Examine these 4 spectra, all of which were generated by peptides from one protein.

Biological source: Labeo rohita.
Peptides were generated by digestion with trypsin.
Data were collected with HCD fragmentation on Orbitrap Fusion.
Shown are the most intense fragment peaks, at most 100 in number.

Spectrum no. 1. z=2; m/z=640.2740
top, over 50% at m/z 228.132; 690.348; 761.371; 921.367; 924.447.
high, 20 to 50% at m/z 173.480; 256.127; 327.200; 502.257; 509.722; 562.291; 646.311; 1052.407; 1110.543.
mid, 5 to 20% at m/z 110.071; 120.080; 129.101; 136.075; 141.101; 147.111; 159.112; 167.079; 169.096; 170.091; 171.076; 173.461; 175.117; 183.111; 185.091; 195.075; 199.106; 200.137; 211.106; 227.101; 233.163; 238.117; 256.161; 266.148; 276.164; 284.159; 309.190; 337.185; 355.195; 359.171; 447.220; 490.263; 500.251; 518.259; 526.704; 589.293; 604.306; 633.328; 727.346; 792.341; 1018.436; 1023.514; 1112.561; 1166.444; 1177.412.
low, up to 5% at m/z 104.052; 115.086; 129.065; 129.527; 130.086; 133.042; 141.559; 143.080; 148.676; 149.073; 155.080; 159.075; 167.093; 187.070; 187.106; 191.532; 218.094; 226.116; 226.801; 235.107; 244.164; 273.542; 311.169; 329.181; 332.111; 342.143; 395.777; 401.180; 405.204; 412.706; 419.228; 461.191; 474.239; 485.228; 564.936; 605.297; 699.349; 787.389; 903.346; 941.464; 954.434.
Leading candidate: LNMC(+57.02)DGSPETR
ID confidence: 99%
Marked peaks:
m/z 104.052: imm M
m/z 133.042: imm C(cam)
m/z 175.117: y1
m/z 200.137: a2
m/z 211.106: b2-NH3
m/z 228.132: b2
m/z 276.164: y2
m/z 342.143: b3-NH3
m/z 359.171: b3
m/z 405.204: y3
m/z 461.191: y8 2+
m/z 485.228: y4-NH3
m/z 502.257: y4
m/z 526.704: y9 2+
m/z 589.293: y5
m/z 646.311: y6
m/z 903.346: y8-H2O
m/z 921.367: y8
m/z 1052.407: y9
m/z 1166.444: y10
Probable co-eluting peptide: APSVYAGAGGSSVR (2+, m/z 639.83): b2 169.096, b3 256.127, b4 355.195, b5 518.259, y6 562.291, y7 633.328, y8 690.348, y10 924.447, y11 1023.514, y12 1110.543

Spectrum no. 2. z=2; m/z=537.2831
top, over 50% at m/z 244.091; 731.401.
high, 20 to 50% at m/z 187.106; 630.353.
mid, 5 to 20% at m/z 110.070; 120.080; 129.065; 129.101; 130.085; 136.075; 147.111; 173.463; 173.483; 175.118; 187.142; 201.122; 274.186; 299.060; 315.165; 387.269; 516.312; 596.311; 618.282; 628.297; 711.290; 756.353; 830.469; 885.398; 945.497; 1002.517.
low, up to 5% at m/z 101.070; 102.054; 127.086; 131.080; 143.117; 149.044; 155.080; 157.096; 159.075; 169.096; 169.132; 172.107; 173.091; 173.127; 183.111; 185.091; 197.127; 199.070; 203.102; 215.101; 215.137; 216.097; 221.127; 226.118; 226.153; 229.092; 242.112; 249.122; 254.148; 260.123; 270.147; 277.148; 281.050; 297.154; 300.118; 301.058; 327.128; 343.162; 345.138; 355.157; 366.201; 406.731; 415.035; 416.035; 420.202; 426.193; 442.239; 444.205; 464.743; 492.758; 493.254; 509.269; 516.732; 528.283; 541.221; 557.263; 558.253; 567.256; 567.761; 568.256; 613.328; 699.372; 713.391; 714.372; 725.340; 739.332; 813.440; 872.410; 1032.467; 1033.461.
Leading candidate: AGDVTNELVR
ID confidence: 99%
Marked peaks:
m/z 101.070: a2
m/z 102.054: imm E
m/z 129.065: b2
m/z 173.127: int VT-CO
m/z 175.118: y1
m/z 183.111: int VT-H2O
m/z 187.106: int DV-CO
m/z 201.122: int VT
m/z 215.101: int DV
m/z 216.097: a3
m/z 244.091: b3
m/z 274.186: y2
m/z 315.165: a4
m/z 327.128: int TNE-H2O
m/z 343.162: b4
m/z 345.138: int TNE
m/z 366.201: y6 2+
m/z 387.269: y3
m/z 406.731: y7-H2O 2+
m/z 426.193: b5-H2O
m/z 444.205: b5
m/z 464.743: y8-NH3 2+
m/z 492.758: y9-H2O 2+
m/z 493.254: y9-NH3 2+
m/z 516.312: y4
m/z 541.221: b6-NH3
m/z 558.253: b6
m/z 613.328: y5-NH3
m/z 630.353: y5
m/z 713.391: y6-H2O
m/z 714.372: y6-NH3
m/z 731.401: y6
m/z 813.440: y7-NH3
m/z 830.469: y7
m/z 945.497: y8
m/z 1002.517: y9
Probable co-eluting peptide: TGTITTFEQAHNMR (3+, m/z 536.26): b2 159.075, b3 260.123, y3 420.202, y5 628.297, y6 756.353, y7 885.398, y8 1032.467

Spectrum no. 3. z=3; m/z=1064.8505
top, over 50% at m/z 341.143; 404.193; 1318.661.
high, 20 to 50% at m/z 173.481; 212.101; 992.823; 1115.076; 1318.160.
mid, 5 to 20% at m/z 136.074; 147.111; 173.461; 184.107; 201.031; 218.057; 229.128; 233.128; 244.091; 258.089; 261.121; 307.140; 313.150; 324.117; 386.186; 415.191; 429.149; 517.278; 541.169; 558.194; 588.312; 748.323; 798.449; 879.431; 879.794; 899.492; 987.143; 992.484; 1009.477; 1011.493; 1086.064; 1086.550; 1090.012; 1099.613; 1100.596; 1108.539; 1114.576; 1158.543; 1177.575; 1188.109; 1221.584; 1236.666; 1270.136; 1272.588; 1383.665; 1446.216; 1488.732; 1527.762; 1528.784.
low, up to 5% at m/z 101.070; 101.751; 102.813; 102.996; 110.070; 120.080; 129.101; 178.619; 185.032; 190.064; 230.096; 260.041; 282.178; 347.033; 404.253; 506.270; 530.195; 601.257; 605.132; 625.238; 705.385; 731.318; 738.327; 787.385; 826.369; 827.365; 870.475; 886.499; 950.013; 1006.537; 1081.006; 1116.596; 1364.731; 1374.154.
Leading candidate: GC(+57.02)PNEPYFGC(+57.02)LSALVYQHSITPLALPC(+57.02)K
ID confidence: 99%
Marked peaks:
m/z 101.070: imm Q
m/z 110.070: imm H
m/z 120.080: imm F
m/z 129.101: y1-H2O
m/z 136.074: imm Y
m/z 147.111: y1
m/z 190.064: a2
m/z 218.057: b2
m/z 282.178: int PLA
m/z 307.140: y2
m/z 341.143: int PNE
m/z 386.186: y3-H2O
m/z 404.193: y3
m/z 429.149: b4
m/z 517.278: y4
m/z 530.195: a5
m/z 541.169: b5-NH3
m/z 558.194: b5
m/z 588.312: y5
m/z 601.257: int PNEPY
m/z 625.238: int PYFGC(+57.02)
m/z 738.327: int PYFGC(+57.02)L
m/z 748.323: int PNEPYF
m/z 798.449: y7
m/z 870.475: y15 2+
m/z 899.492: y8
m/z 992.484: y26 3+
m/z 992.823: y26 3+ isotope
m/z 1086.064: y19 2+
m/z 1099.613: y10
m/z 1114.576: y20 2+
m/z 1115.076: y20 2+ isotope
m/z 1188.109: y21 2+
m/z 1236.666: y11
m/z 1318.160: y23 2+
m/z 1318.661: y23 2+ isotope
m/z 1364.731: y12
m/z 1374.154: y24-NH3 2+

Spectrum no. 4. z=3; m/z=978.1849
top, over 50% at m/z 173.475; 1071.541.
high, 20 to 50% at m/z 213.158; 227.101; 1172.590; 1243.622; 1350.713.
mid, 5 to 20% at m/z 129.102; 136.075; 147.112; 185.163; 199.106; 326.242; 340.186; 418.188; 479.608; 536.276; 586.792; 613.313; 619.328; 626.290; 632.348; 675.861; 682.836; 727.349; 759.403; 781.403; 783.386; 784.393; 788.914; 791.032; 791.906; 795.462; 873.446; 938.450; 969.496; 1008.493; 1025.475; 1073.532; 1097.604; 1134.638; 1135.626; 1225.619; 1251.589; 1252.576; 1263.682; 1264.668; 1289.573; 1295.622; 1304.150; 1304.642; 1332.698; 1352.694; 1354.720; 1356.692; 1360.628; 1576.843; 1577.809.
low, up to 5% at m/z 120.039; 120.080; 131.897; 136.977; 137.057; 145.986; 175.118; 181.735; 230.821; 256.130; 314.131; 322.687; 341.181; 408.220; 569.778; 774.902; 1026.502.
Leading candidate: LVIPTRDPLEESPEIATPTNPAAEMLK
ID confidence: 99%
Marked peaks:
m/z 129.102: y1-H2O
m/z 147.112: y1
m/z 185.163: a2
m/z 199.106: int PT
m/z 213.158: b2
m/z 227.101: int PE
m/z 314.131: int ESP
m/z 326.242: b3
m/z 340.186: int PLE
m/z 536.276: y10 2+
m/z 586.792: y11 2+
m/z 613.313: y12-H2O 2+
m/z 632.348: b11 2+
m/z 675.861: b12 2+
m/z 759.403: y7
m/z 783.386: y15-NH3 2+
m/z 788.914: b14 2+
m/z 791.906: y15 2+
m/z 795.462: b7
m/z 873.446: y8
m/z 1071.541: y10
m/z 1134.638: b10
m/z 1172.590: y11
m/z 1225.619: y12-H2O
m/z 1243.622: y12
m/z 1263.682: b11
m/z 1295.622: y24-NH3 2+
m/z 1304.150: y24 2+
m/z 1304.642: y24 2+ isotope
m/z 1332.698: b12-H2O
m/z 1350.713: b12
m/z 1356.692: y13

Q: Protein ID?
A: Tensin-1 isoform X3 (ROHU_023035, A0A498MRY7).